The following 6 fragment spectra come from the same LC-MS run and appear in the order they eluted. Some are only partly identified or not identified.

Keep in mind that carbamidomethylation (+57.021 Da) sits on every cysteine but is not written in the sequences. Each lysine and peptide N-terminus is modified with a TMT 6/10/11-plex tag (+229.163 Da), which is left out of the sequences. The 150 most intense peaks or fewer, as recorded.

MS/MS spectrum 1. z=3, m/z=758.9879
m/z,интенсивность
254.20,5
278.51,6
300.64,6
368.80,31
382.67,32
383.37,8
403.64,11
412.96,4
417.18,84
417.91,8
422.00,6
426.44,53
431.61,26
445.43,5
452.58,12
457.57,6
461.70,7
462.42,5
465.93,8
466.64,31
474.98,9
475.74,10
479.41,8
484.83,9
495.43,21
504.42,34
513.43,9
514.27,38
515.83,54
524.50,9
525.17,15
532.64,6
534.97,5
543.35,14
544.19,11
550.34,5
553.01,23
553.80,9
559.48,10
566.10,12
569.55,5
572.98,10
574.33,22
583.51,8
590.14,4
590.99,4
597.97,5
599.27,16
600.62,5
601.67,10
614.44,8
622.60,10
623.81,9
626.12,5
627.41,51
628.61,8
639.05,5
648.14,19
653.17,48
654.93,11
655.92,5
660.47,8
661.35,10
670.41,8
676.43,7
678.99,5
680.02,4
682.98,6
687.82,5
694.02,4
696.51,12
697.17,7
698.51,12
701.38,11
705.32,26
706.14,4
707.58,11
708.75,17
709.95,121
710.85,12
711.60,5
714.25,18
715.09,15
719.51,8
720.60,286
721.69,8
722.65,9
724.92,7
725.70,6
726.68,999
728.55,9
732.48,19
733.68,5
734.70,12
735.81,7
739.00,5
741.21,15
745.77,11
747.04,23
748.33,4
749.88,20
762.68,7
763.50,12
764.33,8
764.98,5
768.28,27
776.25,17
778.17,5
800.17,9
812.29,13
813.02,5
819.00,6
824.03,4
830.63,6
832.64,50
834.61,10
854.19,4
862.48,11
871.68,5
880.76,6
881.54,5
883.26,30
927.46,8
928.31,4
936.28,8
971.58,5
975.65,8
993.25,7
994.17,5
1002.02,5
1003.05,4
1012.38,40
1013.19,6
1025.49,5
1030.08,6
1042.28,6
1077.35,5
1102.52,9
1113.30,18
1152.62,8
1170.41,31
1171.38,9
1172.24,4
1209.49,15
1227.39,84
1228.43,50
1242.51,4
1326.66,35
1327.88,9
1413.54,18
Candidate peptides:
#1 S[Phospho]QSLHSVGGTEDDSSCGSR, probability 75%
#2 SQS[Phospho]LHSVGGTEDDSSCGSR, probability 20%
Protein: Neuronal tyrosine-phosphorylated phosphoinositide-3-kinase adapter 2 (Nyap2, Q8BM65)
Peaks accounted for for the leading candidate: 382.67 b5-H3PO4 2+, 426.44 b6-H3PO4 2+, 431.61 b5 2+, 504.42 b8-H3PO4 2+, 514.27 b3-H3PO4, 627.41 b4-H3PO4, 628.61 b4-H3PO4 13C, 653.17 y6, 705.32 b12-H3PO4 2+, 726.68 precursor-H3PO4 3+, 768.28 y7, 832.64 y16 2+, 883.26 y8, 1012.38 y9, 1013.19 y9 13C, 1170.41 y11, 1171.38 y11 13C, 1227.39 y12, 1228.43 y12 13C, 1326.66 y13

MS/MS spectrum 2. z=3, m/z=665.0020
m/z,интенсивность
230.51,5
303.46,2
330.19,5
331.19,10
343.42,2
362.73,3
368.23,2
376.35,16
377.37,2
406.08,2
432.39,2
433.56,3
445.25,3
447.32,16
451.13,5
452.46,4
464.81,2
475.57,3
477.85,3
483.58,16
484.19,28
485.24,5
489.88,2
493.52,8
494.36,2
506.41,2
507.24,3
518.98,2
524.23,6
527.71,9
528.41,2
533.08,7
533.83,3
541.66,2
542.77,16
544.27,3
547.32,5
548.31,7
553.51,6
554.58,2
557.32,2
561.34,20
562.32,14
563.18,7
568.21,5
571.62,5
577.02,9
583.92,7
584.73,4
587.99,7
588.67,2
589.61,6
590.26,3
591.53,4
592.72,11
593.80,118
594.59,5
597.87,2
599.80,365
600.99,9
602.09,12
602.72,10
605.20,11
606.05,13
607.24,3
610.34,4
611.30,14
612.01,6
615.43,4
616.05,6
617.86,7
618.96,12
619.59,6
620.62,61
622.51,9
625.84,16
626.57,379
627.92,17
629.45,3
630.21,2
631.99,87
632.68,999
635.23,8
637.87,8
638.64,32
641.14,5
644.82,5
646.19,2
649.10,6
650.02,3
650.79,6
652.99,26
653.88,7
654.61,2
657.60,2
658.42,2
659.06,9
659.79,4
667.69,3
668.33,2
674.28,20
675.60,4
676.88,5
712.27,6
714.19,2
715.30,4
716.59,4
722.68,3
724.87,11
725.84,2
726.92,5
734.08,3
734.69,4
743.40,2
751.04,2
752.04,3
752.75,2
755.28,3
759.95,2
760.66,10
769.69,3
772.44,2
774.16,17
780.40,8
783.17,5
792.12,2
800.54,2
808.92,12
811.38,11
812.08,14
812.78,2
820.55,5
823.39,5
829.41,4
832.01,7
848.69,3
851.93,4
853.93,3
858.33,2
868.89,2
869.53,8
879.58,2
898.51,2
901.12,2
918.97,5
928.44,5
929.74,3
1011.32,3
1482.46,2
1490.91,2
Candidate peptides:
#1 TPLSNS[Phospho]RSS[Phospho]LNAK, probability 25%
#2 T[Phospho]PLSNSRSS[Phospho]LNAK, probability 20%
#3 TPLSNS[Phospho]RS[Phospho]SLNAK, probability 20%
#4 T[Phospho]PLSNSRS[Phospho]SLNAK, probability 15%
Peaks accounted for for the leading candidate: 484.19 b7-H3PO4 2+, 561.34 y3, 626.57 y8 2+, 632.68 precursor-H3PO4 3+

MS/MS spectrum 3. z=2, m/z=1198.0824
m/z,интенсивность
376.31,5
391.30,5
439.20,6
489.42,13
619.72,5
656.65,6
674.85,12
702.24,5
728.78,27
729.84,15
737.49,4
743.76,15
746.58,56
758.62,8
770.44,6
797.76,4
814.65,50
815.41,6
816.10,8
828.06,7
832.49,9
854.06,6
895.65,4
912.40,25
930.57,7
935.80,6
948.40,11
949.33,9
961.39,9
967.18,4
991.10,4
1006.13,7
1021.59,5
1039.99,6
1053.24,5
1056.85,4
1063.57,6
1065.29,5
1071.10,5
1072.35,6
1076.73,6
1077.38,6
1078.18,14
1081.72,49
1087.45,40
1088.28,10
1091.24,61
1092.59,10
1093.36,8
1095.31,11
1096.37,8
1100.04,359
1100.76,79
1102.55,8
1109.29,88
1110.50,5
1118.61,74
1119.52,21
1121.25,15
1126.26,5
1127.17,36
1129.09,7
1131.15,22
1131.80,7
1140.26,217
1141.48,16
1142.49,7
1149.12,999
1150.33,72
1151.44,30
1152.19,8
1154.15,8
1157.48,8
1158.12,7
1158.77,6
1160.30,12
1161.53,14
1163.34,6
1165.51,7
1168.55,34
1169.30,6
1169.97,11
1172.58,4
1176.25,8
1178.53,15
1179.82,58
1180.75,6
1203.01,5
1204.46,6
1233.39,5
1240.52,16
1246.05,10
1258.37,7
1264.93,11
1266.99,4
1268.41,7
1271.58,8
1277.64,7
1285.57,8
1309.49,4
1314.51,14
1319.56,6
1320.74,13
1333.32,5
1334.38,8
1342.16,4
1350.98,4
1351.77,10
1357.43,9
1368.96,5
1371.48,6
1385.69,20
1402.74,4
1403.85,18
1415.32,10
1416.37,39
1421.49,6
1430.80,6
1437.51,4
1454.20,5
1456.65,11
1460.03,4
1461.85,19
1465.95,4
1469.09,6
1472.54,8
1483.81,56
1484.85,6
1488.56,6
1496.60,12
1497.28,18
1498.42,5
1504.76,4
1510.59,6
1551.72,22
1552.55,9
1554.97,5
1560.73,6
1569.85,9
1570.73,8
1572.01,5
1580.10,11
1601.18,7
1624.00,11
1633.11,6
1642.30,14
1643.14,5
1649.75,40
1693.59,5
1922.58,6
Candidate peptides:
#1 SKS[Phospho]APTS[Phospho]PCDQELK, probability 60%
#2 S[Phospho]KSAPTS[Phospho]PCDQELK, probability 15%
#3 SKS[Phospho]APT[Phospho]SPCDQELK, probability 10%
Protein: Protein kinase C epsilon type (Prkce, P16054)
Peaks accounted for for the leading candidate: 746.58 y4, 814.65 b4-H3PO4, 912.40 b4, 1100.76 y7-H2O, 1118.61 y7, 1119.52 y7 13C, 1149.12 precursor-H3PO4 2+, 1179.82 b7-H3PO4, 1180.75 b7-H3PO4 13C, 1483.81 y10, 1484.85 y10 13C, 1551.72 b10-H3PO4, 1552.55 b10-H3PO4 13C, 1649.75 b10

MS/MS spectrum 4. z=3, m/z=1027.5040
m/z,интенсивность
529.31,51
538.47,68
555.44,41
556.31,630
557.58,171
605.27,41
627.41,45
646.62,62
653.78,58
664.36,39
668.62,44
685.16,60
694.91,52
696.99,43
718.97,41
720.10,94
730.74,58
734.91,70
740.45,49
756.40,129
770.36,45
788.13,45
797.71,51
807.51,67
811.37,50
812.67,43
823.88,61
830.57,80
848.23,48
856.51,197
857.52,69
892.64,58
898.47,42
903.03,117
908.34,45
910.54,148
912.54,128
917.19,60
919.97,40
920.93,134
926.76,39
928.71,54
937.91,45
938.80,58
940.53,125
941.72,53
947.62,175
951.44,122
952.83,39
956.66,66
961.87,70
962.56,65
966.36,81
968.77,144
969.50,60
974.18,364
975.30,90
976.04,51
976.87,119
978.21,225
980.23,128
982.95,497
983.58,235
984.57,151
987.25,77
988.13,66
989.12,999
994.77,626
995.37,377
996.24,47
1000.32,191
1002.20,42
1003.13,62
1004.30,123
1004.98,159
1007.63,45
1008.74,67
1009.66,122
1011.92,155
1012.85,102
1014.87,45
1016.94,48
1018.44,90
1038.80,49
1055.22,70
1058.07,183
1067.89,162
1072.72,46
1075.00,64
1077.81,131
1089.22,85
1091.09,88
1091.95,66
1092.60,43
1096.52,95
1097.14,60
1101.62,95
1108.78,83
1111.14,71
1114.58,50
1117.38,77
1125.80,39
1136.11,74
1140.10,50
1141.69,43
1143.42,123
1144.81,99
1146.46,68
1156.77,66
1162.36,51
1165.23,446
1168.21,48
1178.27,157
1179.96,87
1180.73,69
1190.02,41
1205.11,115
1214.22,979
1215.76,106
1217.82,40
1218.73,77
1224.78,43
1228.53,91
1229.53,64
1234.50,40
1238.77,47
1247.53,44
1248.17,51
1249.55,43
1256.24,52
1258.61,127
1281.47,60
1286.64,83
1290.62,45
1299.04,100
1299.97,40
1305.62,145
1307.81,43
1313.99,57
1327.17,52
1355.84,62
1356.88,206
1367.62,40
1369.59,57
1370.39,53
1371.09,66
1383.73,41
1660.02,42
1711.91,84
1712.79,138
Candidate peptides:
#1 AVSS[Phospho]PPTS[Phospho]PRPGSAATISSSASNIVPPR, probability 80%
#2 AVS[Phospho]SPPTS[Phospho]PRPGSAATISSSASNIVPPR, probability 10%
Protein: Signal recognition particle subunit SRP72 (Srp72, F8VQC1)
Peaks accounted for for the leading candidate: 556.31 b4-H3PO4, 856.51 y18 2+, 940.53 y9, 941.72 y9 13C, 974.18 y20-H2O 2+, 982.95 y20 2+, 994.77 precursor-H3PO4 3+, 1018.44 b8-H3PO4 or b18-H2O 2+, 1096.52 y11-H2O, 1144.81 b22-H3PO4 2+, 1165.23 y24-H3PO4 2+ or y23 2+, 1214.22 y24 2+, 1356.88 b25 2+, 1369.59 b10, 1370.39 b10 13C, 1711.91 y18

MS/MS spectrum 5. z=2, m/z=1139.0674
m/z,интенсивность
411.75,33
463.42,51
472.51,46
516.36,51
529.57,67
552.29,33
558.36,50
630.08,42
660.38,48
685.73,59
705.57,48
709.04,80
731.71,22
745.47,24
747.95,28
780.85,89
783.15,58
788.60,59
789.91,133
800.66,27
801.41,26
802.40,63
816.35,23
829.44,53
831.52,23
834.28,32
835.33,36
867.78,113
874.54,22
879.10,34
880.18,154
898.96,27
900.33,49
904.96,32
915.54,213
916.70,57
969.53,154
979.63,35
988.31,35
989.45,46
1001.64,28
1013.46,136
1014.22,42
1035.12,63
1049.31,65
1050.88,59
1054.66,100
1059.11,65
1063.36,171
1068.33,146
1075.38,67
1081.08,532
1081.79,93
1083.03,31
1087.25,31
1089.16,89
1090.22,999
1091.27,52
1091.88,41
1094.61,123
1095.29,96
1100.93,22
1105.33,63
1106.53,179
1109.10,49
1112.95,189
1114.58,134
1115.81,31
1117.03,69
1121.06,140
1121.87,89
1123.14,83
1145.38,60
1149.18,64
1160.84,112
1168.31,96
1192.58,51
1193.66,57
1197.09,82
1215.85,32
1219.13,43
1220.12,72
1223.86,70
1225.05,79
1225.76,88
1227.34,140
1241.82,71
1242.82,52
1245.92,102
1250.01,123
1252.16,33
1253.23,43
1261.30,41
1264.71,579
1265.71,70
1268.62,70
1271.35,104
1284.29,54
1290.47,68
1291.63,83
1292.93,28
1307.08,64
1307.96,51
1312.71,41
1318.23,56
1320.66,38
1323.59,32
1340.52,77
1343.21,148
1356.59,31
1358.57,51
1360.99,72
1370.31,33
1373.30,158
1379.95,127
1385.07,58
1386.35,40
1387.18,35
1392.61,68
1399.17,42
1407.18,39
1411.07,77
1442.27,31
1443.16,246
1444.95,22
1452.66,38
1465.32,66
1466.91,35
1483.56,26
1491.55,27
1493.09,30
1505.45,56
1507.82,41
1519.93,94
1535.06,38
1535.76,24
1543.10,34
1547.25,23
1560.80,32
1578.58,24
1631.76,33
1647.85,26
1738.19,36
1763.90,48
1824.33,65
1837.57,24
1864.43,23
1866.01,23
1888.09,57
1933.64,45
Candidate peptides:
#1 LEASTS[Phospho]DPLPAGGGSVLPGSR, probability 50%
#2 LEAS[Phospho]TSDPLPAGGGSVLPGSR, probability 30%
#3 LEAST[Phospho]SDPLPAGGGSVLPGSR, probability 20%
Protein: PH and SEC7 domain-containing protein 1 (Psd, Q5DTT2)
Peaks accounted for for the leading candidate: 829.44 y9, 867.78 y18 2+, 915.54 b7-H3PO4, 916.70 b7-H3PO4 13C, 1013.46 b7, 1054.66 y12, 1090.22 precursor-H3PO4 2+, 1264.71 y14, 1265.71 y14 13C, 1320.66 b10, 1379.95 y15, 1631.76 b15-H2O, 1647.85 y17, 1763.90 b17-H3PO4

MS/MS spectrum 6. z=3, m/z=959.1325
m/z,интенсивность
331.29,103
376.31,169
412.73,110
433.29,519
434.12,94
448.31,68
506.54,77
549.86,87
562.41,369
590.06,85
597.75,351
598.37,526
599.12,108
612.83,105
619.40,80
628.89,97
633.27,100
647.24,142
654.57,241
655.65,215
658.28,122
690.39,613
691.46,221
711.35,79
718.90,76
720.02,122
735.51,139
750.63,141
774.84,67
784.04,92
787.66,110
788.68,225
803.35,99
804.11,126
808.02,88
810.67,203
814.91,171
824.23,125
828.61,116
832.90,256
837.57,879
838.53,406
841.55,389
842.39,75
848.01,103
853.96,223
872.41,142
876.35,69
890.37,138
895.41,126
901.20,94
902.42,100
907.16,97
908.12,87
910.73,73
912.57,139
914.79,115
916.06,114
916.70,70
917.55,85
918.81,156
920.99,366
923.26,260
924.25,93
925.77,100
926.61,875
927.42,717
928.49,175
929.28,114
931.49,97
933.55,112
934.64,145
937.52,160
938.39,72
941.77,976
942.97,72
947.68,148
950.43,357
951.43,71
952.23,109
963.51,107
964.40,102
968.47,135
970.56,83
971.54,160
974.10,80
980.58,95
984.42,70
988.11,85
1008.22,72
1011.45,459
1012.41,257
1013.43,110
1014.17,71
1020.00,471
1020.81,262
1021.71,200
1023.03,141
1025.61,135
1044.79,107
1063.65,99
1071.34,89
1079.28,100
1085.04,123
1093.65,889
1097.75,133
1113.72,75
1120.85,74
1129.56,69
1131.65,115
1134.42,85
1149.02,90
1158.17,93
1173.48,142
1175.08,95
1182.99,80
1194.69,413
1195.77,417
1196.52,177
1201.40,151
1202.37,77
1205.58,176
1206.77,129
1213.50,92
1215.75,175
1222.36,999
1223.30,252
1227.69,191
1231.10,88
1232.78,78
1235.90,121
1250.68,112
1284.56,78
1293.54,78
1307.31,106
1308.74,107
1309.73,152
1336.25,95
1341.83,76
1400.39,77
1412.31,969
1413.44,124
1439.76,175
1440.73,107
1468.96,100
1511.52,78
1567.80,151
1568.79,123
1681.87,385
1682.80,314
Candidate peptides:
#1 TPTEEGT[Phospho]PTSEQNPFLFQEGK, probability 75%
#2 TPTEEGTPT[Phospho]SEQNPFLFQEGK, probability 5%
#3 TPT[Phospho]EEGTPTSEQNPFLFQEGK, probability 5%
#4 T[Phospho]PTEEGTPTSEQNPFLFQEGK, probability 5%
Protein: Ankyrin-2 (Ank2, Q8C8R3)
Peaks accounted for for the leading candidate: 331.29 b1, 376.31 y1, 433.29 y2, 434.12 y2 13C, 562.41 y3, 658.28 b4, 690.39 y4, 691.46 y4 13C, 711.35 b11-H2O 2+, 718.90 y10 2+, 735.51 b12-H3PO4 2+, 837.57 y5, 838.53 y5 13C, 841.55 b13 2+, 926.61 precursor-H3PO4 3+, 933.55 y6-NH3, 950.43 y6, 951.43 y6 13C, 963.51 b15 2+, 1020.00 b16 2+, 1044.79 b17-H3PO4 2+ or y16 2+, 1093.65 b17 2+, 1097.75 y7, 1194.69 y8, 1205.58 b9-H2O, 1206.77 b9-H2O 13C, 1222.36 b19 2+, 1250.68 b20 2+, 1308.74 y9, 1341.83 b11-H3PO4, 1439.76 b11, 1440.73 b11 13C, 1567.80 b12, 1568.79 b12 13C, 1681.87 b13, 1682.80 b13 13C

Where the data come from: Sampled organism(s): Mus musculus. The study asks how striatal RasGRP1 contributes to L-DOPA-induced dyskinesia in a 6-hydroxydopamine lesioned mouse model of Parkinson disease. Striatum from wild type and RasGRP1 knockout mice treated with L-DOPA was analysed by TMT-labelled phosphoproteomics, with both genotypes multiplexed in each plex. Experimental condition: material: striatum; treatment: L-DOPA; extract: phosphopeptide enrichment (Fe-NTA). Proteolysis was carried out with trypsin. Mass spectrometer Orbitrap Fusion, fragmentation CID. Expect fragment mass errors of up to 0.5 m/z.